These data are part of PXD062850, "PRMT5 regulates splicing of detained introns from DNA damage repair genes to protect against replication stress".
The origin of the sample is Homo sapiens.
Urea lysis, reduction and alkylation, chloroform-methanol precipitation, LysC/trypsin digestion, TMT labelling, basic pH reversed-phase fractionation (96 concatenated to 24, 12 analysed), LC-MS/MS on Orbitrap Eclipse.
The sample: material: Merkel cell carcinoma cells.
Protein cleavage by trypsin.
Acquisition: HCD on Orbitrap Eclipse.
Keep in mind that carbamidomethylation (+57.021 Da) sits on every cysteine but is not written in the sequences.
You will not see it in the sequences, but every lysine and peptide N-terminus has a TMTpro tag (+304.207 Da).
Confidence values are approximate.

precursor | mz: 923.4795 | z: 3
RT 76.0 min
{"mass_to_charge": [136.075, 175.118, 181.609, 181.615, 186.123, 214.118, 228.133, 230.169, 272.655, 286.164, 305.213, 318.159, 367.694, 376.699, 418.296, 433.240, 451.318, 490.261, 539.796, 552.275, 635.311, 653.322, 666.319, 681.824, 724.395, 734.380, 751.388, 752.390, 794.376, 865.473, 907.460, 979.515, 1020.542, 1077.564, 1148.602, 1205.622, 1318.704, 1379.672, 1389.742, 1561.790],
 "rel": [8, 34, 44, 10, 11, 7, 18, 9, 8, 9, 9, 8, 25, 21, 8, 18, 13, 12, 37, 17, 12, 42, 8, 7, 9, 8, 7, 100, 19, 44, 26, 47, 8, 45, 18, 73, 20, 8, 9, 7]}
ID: SCTVLNVEGDALGAGLLQNYVDR 0.99
Mods: only the fixed ones | Calculated mass: 2767.4135 Da | Precursor error: +1.1 ppm | Intensity explained: 72% | Precursor neutral mass: 2767.417 Da | Order taken from the database: S1-C2, V7-E8, G9-D10, N19-D22
Peak assignments: 136.08: imm(Y), 175.12: y1, 186.12: int. NV-CO, 214.12: int. NV, 228.13: int. LN, 305.21: tag ion, 552.28: b2, 635.31: b3-H2O, 653.32: b3, 666.32: y5, 724.40: a4, 734.38: b4-H2O, 752.39: b4, 794.38: y6, 865.47: b5, 907.46: y7, 979.52: b6, 1020.54: y8, 1077.56: y9, 1148.60: y10, 1205.62: y11, 1318.70: y12, 1379.67: b10, 1389.74: y13, 1561.79: y15